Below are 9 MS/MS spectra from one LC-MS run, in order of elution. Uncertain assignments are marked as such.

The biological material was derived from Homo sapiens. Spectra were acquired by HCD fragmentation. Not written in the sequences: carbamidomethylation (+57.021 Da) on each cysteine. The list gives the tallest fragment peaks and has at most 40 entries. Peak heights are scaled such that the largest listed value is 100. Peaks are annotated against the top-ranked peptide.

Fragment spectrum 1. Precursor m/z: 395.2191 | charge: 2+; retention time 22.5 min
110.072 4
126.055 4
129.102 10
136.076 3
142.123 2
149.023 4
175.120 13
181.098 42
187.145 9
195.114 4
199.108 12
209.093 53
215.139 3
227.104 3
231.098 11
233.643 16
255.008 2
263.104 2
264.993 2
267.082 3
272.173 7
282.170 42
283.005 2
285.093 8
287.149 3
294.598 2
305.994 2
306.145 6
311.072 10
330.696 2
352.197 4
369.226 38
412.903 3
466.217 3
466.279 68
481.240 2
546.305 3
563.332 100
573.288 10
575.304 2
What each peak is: y1 = 175.120 | PP internal = 195.114 | a2 = 199.108 | b2-H2O = 209.093 | b2 = 227.104 | y4²⁺ = 233.643 | y2 = 272.173 | y5²⁺ = 282.170 | b3-H2O = 306.145 | y6²⁺ = 330.696 | y3-NH3 = 352.197 | y3 = 369.226 | y4 = 466.279 | y5-NH3 = 546.305 | y5 = 563.332
Proposed sequence: Q(deam)PPPPPR
Match confidence: 99%
Alternative assignments: n/a
Molecular formula: C36H56N10O10
Error: +7.0 ppm

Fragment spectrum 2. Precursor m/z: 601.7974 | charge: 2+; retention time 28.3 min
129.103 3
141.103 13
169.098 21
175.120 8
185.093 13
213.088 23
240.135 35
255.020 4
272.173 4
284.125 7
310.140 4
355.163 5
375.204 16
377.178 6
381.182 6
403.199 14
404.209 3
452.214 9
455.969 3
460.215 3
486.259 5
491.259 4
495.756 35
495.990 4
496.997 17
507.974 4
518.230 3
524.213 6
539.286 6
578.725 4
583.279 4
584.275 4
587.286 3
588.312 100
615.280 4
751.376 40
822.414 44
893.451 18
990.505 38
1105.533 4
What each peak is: PA-CO internal = 141.103 | PA internal = 169.098 | y1 = 175.120 | a2 = 185.093 | b2 = 213.088 | PAA internal = 240.135 | DPA internal = 284.125 | b3 = 310.140 | DPAA internal = 355.163 | b4 = 381.182 | y8-NH3²⁺ = 403.199 | b5 = 452.214 | y5 = 491.259 | y10²⁺ = 495.756 | a6 = 587.286 | y6 = 588.312 | b6 = 615.280 | y7 = 751.376 | y8 = 822.414 | y9 = 893.451 | y10 = 990.505 | y11 = 1105.533
Proposed sequence: PDPAAYPSTAGR
Match confidence: 99%
Alternative assignments: n/a
Molecular formula: C52H79N15O18
Error: +6.2 ppm
Protein's organism: Homo sapiens

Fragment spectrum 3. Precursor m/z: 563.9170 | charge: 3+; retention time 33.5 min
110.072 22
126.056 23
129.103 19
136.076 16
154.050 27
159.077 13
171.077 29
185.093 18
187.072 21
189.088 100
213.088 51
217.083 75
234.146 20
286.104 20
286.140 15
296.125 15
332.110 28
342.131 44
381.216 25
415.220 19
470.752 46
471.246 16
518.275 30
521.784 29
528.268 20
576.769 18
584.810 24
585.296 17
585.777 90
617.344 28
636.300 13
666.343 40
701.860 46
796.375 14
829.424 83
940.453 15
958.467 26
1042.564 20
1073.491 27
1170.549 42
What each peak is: immonium H = 110.072 | y1-H2O = 129.103 | PD-CO internal = 185.093 | a2 = 189.088 | PD internal = 213.088 | b2 = 217.083 | y2 = 234.146 | STP internal = 286.140 | b3 = 332.110 | PDE internal = 342.131 | y3 = 381.216 | y7²⁺ = 415.220 | y4 = 518.275 | y10-H2O²⁺ = 576.769 | y10²⁺ = 585.777 | y5 = 617.344 | y11²⁺ = 636.300 | y7 = 829.424 | y8-H2O = 940.453 | y8 = 958.467 | y9 = 1073.491 | y10 = 1170.549
Proposed sequence: SEDSTPDEPDVHFSK
Match confidence: 99%
Alternative assignments: n/a
Molecular formula: C71H104N18O30
Error: +7.4 ppm
Protein's organism: Homo sapiens

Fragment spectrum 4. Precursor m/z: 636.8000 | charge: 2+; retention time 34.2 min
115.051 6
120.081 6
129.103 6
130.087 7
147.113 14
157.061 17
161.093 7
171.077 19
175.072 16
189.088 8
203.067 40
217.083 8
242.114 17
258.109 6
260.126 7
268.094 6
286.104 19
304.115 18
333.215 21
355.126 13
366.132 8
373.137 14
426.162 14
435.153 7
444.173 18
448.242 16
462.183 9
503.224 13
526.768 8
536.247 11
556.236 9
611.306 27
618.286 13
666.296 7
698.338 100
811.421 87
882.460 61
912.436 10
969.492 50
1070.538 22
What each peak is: y1-H2O = 129.103 | y1-NH3 = 130.087 | y1 = 147.113 | TS-CO internal = 161.093 | TS-H2O internal = 171.077 | a2 = 175.072 | TS internal = 189.088 | b2 = 203.067 | DT internal = 217.083 | TSA-H2O internal = 242.114 | TSA internal = 260.126 | b3-H2O = 286.104 | b3 = 304.115 | y3 = 333.215 | SYD internal = 366.132 | b4-H2O = 373.137 | b5-H2O = 444.173 | y4 = 448.242 | b5 = 462.183 | y10-H2O²⁺ = 526.768 | y5 = 611.306 | y6 = 698.338 | y7 = 811.421 | y8 = 882.460 | y9 = 969.492 | y10 = 1070.538
Proposed sequence: SDTSALSYDSVK
Match confidence: 90%
Alternative assignments: n/a
Molecular formula: C53H85N13O23
Error: -2.1 ppm
Protein's organism: Homo sapiens

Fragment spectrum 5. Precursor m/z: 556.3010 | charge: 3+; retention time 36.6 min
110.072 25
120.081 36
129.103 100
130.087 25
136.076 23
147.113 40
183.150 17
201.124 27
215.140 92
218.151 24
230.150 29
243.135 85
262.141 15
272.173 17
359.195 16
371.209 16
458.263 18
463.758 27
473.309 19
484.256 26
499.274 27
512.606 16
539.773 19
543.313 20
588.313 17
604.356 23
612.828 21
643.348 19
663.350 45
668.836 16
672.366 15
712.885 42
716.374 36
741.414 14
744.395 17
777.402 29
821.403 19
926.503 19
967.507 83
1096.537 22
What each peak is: immonium H = 110.072 | y1-H2O = 129.103 | y1-NH3 = 130.087 | y1 = 147.113 | y2-NH3 = 201.124 | a2 = 215.140 | y2 = 218.151 | TK internal = 230.150 | b2 = 243.135 | TKE internal = 359.195 | y7²⁺ = 371.209 | EVTK internal = 458.263 | y5 = 473.309 | y9²⁺ = 484.256 | y10-H2O²⁺ = 539.773 | y6 = 604.356 | y11²⁺ = 612.828 | y12²⁺ = 663.350 | b12²⁺ = 668.836 | y13²⁺ = 712.885 | b13-H2O²⁺ = 716.374 | y7 = 741.414 | y14²⁺ = 777.402 | y9 = 967.507
Proposed sequence: IEVTKEPEHMAALAK
Match confidence: 99%
Alternative assignments: n/a
Molecular formula: C73H123N19O23S
Error: +3.1 ppm
Protein's organism: Homo sapiens

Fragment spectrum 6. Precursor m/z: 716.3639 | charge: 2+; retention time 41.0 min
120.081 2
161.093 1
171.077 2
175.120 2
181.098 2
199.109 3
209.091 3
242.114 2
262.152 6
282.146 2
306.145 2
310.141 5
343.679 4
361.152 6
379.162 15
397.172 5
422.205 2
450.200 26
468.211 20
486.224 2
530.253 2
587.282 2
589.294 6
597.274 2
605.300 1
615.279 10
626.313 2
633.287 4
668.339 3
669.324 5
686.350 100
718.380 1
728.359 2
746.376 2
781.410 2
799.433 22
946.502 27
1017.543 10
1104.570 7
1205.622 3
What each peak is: immonium F = 120.081 | y1 = 175.120 | a2 = 199.109 | b2-H2O = 209.091 | y2 = 262.152 | SAF internal = 306.145 | b3-H2O = 310.141 | y6²⁺ = 343.679 | b4-H2O = 397.172 | b5-H2O = 468.211 | b5 = 486.224 | y5 = 589.294 | b6-H2O = 615.279 | b6 = 633.287 | y6-H2O = 668.339 | y6-NH3 = 669.324 | y6 = 686.350 | a7 = 718.380 | b7-H2O = 728.359 | b7 = 746.376 | y7 = 799.433 | y8 = 946.502 | y9 = 1017.543 | y10 = 1104.570 | y11 = 1205.622
Proposed sequence: EPTSAFLPPTESR
Match confidence: 99%
Alternative assignments: n/a
Molecular formula: C63H98N16O22
Error: +6.3 ppm
Protein's organism: Homo sapiens

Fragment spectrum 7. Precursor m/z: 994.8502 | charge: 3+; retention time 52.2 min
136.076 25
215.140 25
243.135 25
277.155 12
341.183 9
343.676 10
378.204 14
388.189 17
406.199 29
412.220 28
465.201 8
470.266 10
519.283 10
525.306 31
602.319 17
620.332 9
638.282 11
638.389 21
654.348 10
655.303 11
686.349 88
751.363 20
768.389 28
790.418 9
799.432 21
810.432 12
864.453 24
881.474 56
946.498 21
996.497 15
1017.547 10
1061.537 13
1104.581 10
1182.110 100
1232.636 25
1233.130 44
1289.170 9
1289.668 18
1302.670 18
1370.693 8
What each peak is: immonium Y = 136.076 | a2 = 215.140 | b2 = 243.135 | IY internal = 277.155 | y6²⁺ = 343.676 | a3 = 378.204 | b3-H2O = 388.189 | b3 = 406.199 | b4 = 519.283 | b5-H2O = 602.319 | b5 = 620.332 | y6 = 686.349 | y7 = 799.432 | y8 = 946.498 | y9 = 1017.547 | y10 = 1104.581 | y22²⁺ = 1182.110 | y23²⁺ = 1232.636 | y23²⁺ M+1 = 1233.130 | y24²⁺ = 1289.170 | y24²⁺ M+1 = 1289.668 | y12 = 1302.670 | y25²⁺ = 1370.693
Proposed sequence: EIYLTPVQRPPDAAEPTSAFLPPTESR
Match confidence: 90%
Alternative assignments: n/a
Molecular formula: C134H208N34O43
Error: +5.1 ppm
Protein's organism: Homo sapiens

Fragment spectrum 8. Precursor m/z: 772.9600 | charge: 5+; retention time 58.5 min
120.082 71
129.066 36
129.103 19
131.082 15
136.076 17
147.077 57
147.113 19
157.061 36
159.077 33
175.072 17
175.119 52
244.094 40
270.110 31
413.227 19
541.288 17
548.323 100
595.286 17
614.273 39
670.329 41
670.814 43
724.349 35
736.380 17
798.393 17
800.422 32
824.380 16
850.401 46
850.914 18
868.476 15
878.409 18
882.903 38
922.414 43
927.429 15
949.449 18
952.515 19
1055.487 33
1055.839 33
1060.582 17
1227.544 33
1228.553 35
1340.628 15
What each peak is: immonium F = 120.082 | y1 = 175.119 | y3 = 413.227 | y4 = 541.288 | y10²⁺ = 614.273 | y5 = 670.329 | y11²⁺ = 670.814 | y6 = 798.393 | y7 = 927.429 | y10 = 1227.544 | y10 M+1 = 1228.553 | y11 = 1340.628
Proposed sequence: LNVFMSGRSRSSSAESFGLFSCIINGEEQEQTHR
Match confidence: 60%
Alternative assignments: n/a

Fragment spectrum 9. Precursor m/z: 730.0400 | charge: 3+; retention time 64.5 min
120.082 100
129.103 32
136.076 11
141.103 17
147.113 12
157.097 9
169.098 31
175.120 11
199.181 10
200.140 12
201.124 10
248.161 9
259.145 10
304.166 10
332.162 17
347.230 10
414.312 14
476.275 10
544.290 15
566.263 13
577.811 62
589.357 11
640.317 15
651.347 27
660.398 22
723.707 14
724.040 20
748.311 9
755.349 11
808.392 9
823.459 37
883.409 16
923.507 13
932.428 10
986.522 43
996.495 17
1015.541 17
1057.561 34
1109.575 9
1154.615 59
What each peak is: immonium F = 120.082 | y1-H2O = 129.103 | immonium Y = 136.076 | PA-CO internal = 141.103 | y1 = 147.113 | GV internal = 157.097 | PA internal = 169.098 | VT internal = 201.124 | y2 = 248.161 | GVF internal = 304.166 | PAY internal = 332.162 | y3 = 347.230 | y4 = 476.275 | PAYYA internal = 566.263 | y10²⁺ = 577.811 | y5 = 589.357 | y11²⁺ = 651.347 | y6 = 660.398 | parent-H2O³⁺ = 724.040 | y7 = 823.459 | y8 = 986.522 | y9 = 1057.561 | y10 = 1154.615
Proposed sequence: (ac)-M(ox)RTGARGVFPAYYAIEVTK
Match confidence: 90%
Alternative assignments: n/a
Molecular formula: C99H154N26O28S
Error: -7.5 ppm
Protein's organism: Homo sapiens